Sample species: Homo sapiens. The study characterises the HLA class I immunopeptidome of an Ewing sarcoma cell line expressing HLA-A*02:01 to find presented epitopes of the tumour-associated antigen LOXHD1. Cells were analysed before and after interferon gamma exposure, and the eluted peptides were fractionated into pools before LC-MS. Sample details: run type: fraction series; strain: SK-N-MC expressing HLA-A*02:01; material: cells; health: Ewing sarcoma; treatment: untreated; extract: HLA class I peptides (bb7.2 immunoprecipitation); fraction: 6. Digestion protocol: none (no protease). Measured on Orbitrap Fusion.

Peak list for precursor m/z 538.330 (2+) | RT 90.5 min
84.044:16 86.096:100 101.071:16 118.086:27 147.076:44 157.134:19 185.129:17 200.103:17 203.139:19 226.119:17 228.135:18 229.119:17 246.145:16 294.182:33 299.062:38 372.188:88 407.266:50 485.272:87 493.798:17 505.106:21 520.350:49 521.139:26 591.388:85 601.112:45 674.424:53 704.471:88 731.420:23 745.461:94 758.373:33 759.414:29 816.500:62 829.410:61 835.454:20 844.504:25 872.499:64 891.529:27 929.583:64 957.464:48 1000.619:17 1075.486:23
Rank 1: ALPPVLLPGAAG - 0.90
PTMs: none
Chemical formula: C51H86N12O13
Cleavages seen: 5 of 11
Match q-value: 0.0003
From protein: Transmembrane emp24 domain-containing protein 5 (TMED5, Q9Y3A6)
Residues: 16-27
Organism: Homo sapiens
Residues whose order the peaks leave open: A1-L2, P3-L6, P8-A10
Interpreted peaks: immonium L/I at 86.096; y2 at 147.076; a2 at 157.134; b2 at 185.129; y3-H2O at 200.103; int(PGA) at 226.119; int(PPV) at 294.182; y5 at 372.188; int(LPPV) at 407.266; y6 at 485.272; int(PPVLL) at 520.350; b6 at 591.388; b7 at 704.471; y10 at 891.529; b10 at 929.583; b11 at 1000.619